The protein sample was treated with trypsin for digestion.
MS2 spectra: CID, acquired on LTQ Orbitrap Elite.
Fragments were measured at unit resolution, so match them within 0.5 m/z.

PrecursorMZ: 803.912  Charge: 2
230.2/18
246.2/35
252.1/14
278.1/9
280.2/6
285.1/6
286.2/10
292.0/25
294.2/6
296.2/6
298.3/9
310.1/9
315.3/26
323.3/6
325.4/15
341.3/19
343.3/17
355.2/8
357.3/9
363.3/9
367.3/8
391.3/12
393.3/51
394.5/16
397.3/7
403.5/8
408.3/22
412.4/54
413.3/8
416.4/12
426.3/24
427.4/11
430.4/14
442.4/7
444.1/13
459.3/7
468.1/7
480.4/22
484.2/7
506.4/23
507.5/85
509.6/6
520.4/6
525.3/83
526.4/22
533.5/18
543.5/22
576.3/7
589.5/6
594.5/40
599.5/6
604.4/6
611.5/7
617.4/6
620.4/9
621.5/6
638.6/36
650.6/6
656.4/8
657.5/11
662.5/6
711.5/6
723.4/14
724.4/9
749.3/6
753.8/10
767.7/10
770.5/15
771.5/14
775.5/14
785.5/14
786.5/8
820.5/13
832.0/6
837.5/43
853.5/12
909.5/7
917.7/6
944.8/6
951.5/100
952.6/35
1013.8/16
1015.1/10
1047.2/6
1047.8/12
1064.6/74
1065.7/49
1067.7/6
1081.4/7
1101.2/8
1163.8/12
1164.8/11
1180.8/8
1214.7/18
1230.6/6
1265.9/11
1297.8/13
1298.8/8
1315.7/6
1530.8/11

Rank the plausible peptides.
SAAITVLNNESNFAR (very strong)

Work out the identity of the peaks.
230.2 [b3+] | 246.2 [y2+] | 315.3 [a4+] | 325.4 [b4-H2O+] | 343.3 [b4+] | 393.3 [y3+] | 416.4 [a5+] | 426.3 [b5-H2O+] | 507.5 [y4+] | 543.5 [b6+] | 594.5 [y5+] | 656.4 [b7+] | 723.4 [y6+] | 770.5 [b8+] | 837.5 [y7+] | 951.5 [y8+] | 952.6 [y8+ isotope] | 1064.6 [y9+] | 1065.7 [y9+ isotope] | 1163.8 [y10+] | 1214.7 [b12+]